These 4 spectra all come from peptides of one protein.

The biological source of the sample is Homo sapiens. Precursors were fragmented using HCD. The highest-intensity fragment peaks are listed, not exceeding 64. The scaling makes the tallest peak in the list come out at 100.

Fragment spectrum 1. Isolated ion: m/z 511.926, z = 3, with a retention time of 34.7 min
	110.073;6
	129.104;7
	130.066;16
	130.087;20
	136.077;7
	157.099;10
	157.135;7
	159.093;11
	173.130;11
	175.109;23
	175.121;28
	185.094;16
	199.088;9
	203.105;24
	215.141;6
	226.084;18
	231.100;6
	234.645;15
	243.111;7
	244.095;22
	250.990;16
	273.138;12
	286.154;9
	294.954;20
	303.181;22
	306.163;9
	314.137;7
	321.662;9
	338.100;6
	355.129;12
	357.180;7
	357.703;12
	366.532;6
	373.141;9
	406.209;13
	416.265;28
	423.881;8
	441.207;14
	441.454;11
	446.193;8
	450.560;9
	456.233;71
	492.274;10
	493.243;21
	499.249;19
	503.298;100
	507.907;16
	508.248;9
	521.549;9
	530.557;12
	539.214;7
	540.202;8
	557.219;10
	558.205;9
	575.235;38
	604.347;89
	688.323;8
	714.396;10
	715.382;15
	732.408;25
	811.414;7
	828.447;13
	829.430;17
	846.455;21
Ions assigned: 175.121: y1+, 303.181: y2+, 416.265: y3+, 503.298: y4+, 604.347: y5+, 732.408: y6+, 846.455: y7+, 203.105: b2+, 446.193: b4+, 575.235: b5+, 688.323: b6+, 286.154: y2-NH3+, 714.396: y6-H2O+, 715.382: y6-NH3+, 357.703: y6-H2O++, 828.447: y7-H2O+, 829.430: y7-NH3+, 185.094: b2-H2O+, 314.137: b3-H2O+, 558.205: b5-NH3+, 175.109: a2+, 226.084: internal-EN-H2O, 231.100: internal-TE, 243.111: internal-NQ, 244.095: internal-EN, 355.129: internal-ENE-H2O, 357.180: internal-NEL, 373.141: internal-ENE
Suggested sequence: TTENELNQTSLQR
Conf.: 0.99

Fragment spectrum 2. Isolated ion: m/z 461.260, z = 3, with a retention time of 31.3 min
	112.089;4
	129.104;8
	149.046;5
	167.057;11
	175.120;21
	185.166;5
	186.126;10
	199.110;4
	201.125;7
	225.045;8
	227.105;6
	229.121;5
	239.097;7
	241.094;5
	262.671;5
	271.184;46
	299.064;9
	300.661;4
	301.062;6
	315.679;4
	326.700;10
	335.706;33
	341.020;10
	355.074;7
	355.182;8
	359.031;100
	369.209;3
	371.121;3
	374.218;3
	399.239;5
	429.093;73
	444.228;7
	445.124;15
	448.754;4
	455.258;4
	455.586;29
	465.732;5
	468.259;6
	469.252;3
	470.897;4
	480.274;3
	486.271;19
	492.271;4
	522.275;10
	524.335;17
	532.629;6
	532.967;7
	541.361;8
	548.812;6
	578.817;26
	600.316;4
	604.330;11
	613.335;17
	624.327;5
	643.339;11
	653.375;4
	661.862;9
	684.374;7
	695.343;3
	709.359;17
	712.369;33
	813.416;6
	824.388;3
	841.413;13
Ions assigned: 175.120: y1+, 541.361: y4+, 271.184: y4++, 335.706: y5++, 448.754: y7++, 492.271: y8++, 548.812: y9++, 613.335: y10++, 399.239: b3+, 486.271: b4+, 712.369: b6+, 841.413: b7+, 604.330: b10++, 524.335: y4-NH3+, 262.671: y4-NH3++, 653.375: y5-NH3+, 326.700: y5-H2O++, 468.259: b4-H2O+, 695.343: b6-NH3+, 824.388: b7-NH3+, 684.374: a6+, 813.416: a7+, 455.258: prec-H2O+++, 455.586: prec-NH3+++, 112.089: immonium R-NH3
Suggested sequence: REISPEEPLRR
Conf.: 0.99

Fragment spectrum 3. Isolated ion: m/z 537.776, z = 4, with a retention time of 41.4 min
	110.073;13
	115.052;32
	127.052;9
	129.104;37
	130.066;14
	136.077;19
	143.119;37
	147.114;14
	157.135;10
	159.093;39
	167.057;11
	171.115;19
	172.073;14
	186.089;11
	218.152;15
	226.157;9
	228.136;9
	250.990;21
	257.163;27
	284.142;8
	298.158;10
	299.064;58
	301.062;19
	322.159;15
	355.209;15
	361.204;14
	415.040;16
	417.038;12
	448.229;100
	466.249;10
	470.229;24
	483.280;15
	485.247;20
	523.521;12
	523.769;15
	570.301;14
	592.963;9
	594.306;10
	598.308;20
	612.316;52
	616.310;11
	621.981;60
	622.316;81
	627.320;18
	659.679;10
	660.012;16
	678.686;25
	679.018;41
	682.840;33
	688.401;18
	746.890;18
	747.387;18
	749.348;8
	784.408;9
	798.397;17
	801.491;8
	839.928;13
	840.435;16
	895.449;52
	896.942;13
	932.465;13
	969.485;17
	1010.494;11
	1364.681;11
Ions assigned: 147.114: y1+, 218.152: y2+, 355.209: y3+, 483.280: y4+, 612.316: y5+, 798.397: y6+, 895.449: y7+, 448.229: y7++, 1010.494: y8+, 1364.681: y11+, 682.840: y11++, 746.890: y12++, 839.928: y13++, 896.942: y14++, 598.308: y14+++, 932.465: y15++, 621.981: y15+++, 659.679: y16+++, 678.686: y17+++, 523.521: y18++++, 115.052: b2+, 172.073: b3+, 784.408: b8+, 627.320: b12++, 129.104: y1-H2O+, 466.249: y4-NH3+, 594.306: y5-H2O+, 143.119: internal-GL-CO, 171.115: internal-GL, 186.089: internal-AN, 226.157: internal-KP, 228.136: internal-GGL, 284.142: internal-PW, 470.229: internal-PKED, 749.348: internal-PWEQHA, 110.073: immonium H, 159.093: immonium W, 523.769: y18++++ M+1, 622.316: y15+++ M+1, 660.012: y16+++ M+1, 679.018: y17+++ M+1, 747.387: y12++ M+1, 840.435: y13++ M+1
Suggested sequence: GGGLANWKPKEDPWEQHAK
Conf.: 0.99

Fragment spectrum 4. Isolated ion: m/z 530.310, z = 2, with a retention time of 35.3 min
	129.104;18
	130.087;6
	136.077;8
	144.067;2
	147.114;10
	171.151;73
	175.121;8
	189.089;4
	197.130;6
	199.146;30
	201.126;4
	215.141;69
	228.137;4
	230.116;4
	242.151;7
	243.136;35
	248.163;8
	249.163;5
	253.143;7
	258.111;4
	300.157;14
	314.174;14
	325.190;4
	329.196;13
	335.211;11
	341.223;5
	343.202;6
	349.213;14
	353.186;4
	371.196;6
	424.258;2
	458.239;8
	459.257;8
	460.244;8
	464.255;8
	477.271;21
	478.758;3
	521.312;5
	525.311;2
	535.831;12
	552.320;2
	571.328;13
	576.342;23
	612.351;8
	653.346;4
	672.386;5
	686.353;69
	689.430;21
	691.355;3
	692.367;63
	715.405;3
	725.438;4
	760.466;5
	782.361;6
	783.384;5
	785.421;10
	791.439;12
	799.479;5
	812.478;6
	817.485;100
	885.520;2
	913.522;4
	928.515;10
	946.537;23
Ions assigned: 147.114: y1+, 248.163: y2+, 349.213: y3+, 477.271: y4+, 576.342: y5+, 689.430: y6+, 760.466: y7+, 817.485: y8+, 946.537: y9+, 243.136: b2+, 300.157: b3+, 371.196: b4+, 129.104: y1-H2O+, 130.087: y1-NH3+, 459.257: y4-H2O+, 460.244: y4-NH3+, 799.479: y8-H2O+, 928.515: y9-H2O+, 353.186: b4-H2O+, 215.141: a2+, 343.202: a4+, 521.312: prec-H2O++, 228.137: internal-VQ, 230.116: internal-QT, 242.151: internal-GAL, 258.111: internal-EGA, 341.223: internal-LVQ
Suggested sequence: LEGALVQTTK
Conf.: 0.99

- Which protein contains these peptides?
  Baculoviral IAP repeat-containing protein 8 (BIRC8, Q96P09).

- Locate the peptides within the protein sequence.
  GGGLANWKPKEDPWEQHAK (43-61), LEGALVQTTK (87-96), TTENELNQTSLQR (160-172), REISPEEPLRR (172-182).

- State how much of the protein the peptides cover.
  That is 52 of 236 residues, so 22%.